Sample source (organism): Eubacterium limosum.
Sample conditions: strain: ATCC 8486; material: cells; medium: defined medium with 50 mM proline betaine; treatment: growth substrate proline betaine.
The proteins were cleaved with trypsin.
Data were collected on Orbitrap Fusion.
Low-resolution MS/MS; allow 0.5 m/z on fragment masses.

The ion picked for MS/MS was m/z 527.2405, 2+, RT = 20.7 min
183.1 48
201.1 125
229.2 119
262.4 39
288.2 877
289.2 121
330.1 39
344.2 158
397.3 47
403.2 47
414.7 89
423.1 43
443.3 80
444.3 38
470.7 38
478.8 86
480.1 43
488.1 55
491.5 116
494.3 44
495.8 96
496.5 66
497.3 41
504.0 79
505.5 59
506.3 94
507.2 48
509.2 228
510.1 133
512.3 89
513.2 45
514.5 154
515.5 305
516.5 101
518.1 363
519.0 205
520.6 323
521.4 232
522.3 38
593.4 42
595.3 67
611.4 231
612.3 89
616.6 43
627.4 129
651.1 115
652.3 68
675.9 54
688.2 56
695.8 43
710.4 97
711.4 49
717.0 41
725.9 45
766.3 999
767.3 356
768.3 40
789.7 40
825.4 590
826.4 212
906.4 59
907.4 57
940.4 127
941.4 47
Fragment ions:
611.4  y_5+
710.4  y_6+ +V
825.4  y_7+ +D
940.4  y_8+ +D
229.2  b_2+ +LD
344.2  b_3+ +D
443.3  b_4+ +V
907.4  b_8+
593.4  y_5-H2O+
201.1  a_2+
518.1  parent-H2O++
612.3  y_5+ 13C
711.4  y_6+ 13C
826.4  y_7+ 13C
941.4  y_8+ 13C
Assignment: LDDVDYADK
Probability correct: 0.99
Modified residues: none
Chemical formula: C45H68N10O19
Calculated mass: 1052.4662 Da
Precursor mass error: +0.2 ppm
Matched intensity: 28%
Cleavages seen: 5 of 8
Source protein: Ferredoxin (B2M23_12480, A0AAC9W3W5)
Residues: 172-180
Neutral mass: 1052.466 Da
Order not shown by the fragments: D5-D8